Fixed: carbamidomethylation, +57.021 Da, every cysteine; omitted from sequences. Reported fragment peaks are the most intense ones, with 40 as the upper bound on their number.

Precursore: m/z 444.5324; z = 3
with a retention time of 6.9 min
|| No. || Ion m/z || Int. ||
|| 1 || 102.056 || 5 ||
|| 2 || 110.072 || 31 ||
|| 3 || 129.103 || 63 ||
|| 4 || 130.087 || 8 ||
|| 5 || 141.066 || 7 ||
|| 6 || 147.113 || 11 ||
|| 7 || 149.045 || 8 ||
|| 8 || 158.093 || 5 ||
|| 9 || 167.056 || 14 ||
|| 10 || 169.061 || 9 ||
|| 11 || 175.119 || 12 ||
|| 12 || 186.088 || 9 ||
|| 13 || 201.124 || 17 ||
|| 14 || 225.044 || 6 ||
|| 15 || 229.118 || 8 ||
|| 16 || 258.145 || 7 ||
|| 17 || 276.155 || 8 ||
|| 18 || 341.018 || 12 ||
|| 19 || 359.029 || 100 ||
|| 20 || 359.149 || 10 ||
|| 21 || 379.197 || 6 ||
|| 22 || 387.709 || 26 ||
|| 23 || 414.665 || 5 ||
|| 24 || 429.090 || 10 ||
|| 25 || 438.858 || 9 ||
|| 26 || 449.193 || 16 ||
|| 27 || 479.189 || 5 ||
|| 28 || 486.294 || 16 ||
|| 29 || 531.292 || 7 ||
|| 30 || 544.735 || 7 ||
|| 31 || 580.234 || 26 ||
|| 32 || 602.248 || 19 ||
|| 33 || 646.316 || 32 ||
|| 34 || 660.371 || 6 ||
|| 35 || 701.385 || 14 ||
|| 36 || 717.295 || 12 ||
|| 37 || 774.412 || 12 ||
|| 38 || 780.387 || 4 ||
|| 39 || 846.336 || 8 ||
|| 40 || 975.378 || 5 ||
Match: KDLEEHMCNR
Posterior probability: 99%
Calculated mass: 1330.5758 Da
Mass error: -0.3 ppm
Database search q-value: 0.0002
Measured neutral mass: 1330.575 Da
Peak identities:
imm(E) 102.056
imm(H) 110.072
y(1)-NH3 158.093
y(1) 175.119
y(5)^2 359.149
y(6)-H2O^2 414.665
parent-NH3^3 438.858
y(3) 449.193
y(7)-H2O^2 479.189
y(8)^2 544.735
y(4) 580.234
y(9)^2 602.248
y(5) 717.295
y(6) 846.336
y(7) 975.378

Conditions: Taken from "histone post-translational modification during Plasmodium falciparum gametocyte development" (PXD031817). This one is from Plasmodium falciparum 3D7. Sample conditions: strain: 3D7; material: gametocytes; extract: acid-extracted histones, in-gel digest. Cleaved with trypsin. Spectrometer: Q Exactive Plus.